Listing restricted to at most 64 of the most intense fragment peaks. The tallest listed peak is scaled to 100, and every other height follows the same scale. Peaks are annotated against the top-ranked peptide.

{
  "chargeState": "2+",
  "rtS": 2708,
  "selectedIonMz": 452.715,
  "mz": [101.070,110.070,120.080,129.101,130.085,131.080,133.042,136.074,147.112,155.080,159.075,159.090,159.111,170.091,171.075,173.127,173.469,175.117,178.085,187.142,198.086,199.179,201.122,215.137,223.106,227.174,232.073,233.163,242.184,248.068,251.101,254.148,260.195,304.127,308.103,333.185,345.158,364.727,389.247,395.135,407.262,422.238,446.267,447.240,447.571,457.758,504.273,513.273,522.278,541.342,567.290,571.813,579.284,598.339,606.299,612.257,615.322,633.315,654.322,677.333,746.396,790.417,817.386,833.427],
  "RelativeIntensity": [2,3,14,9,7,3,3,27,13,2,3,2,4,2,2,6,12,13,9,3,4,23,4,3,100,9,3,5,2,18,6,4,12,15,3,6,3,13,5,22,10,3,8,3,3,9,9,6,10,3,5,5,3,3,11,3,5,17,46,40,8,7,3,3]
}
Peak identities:
y1 +K	147.112
y2 +I	260.195
y3 +F	407.262
y4 +C(+57.02)	567.290
y5 +S	654.322
y6 +Y	817.386
b2 +SY	251.101
y1-H2O	129.101
y1-NH3	130.085
y2-H2O	242.184
a2	223.106
SC(+57.02)F internal	395.135
immonium F	120.080
immonium C(cam)	133.042
immonium Y	136.074
Peptide call: SYSC(+57.02)FIK
Conf.: 99%
Chemical formula: C41H61N9O12S | Theoretical neutral mass: 903.4160 Da | Matched intensity: 45% | Backbone bonds with an ion: 6 of 6 | Protein's organism: Labeo rohita | Order not fixed by the main ion series: none
Likely interfering peptide: ASLEDTLR (2+), giving b2 159.075, y1 175.117, y3 389.247, y4 504.273, y5 633.315, y6 746.396, y7 833.427

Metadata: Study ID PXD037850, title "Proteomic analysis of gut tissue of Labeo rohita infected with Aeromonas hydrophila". The specimen is from Labeo rohita. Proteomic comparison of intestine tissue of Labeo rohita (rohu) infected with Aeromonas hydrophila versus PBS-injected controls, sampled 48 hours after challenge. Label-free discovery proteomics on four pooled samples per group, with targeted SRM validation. Recorded for this sample: material: intestine tissue; treatment: vehicle (PBS injection); time: 48 hours post infection. Proteolysis was carried out with trypsin. Instrument = Orbitrap Fusion; fragmentation = HCD.